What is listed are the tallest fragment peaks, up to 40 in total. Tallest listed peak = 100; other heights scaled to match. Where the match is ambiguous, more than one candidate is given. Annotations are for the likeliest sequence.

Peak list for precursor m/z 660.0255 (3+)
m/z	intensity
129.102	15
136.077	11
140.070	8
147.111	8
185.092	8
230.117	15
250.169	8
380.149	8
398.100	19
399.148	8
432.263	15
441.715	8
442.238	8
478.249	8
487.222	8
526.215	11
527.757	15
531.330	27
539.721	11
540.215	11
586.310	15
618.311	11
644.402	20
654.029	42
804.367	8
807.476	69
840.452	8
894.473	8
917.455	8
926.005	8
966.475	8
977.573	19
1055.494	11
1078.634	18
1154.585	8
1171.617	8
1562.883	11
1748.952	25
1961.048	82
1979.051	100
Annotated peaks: y1 +K = 147.111; y3 +ER = 432.263; y4 +V = 531.330; y5 +I = 644.402; y6 +Y = 807.476; y8 +AV = 977.573; y9 +T = 1078.634; y14 = 1562.883; y16 +GE = 1748.952; b2 +QT = 230.117; b5 +GEA = 487.222; b12 = 1171.617; b12++ = 586.310; y1-H2O = 129.102; b4-NH3 = 399.148; b6-H2O = 526.215; b9-H2O++ = 441.715; b11-NH3 = 1055.494; b11-H2O++ = 527.757; b12-NH3 = 1154.585; parent-H2O+++ = 654.029; immonium Y = 136.077
Candidate peptides:
#1 QTGEAGKEVTAVYIVERK - 99%
Modified residues: none
Chemical formula: C86H144N24O29
Share of listed intensity explained: 54%
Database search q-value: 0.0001
Measured neutral mass: 1977.055 Da
Residues the ladder does not order: Q1-T2, G3-E4, G6-V9, A11-V12, E16-R17

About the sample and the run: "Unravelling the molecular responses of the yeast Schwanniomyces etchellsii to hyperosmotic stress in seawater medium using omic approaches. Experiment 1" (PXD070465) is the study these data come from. Conditions of this sample: organism: Schwanniomyces etchellsii; strain: CECT 11406; material: yeast cells. The protease used was trypsin. Instrument = TripleTOF 6600+.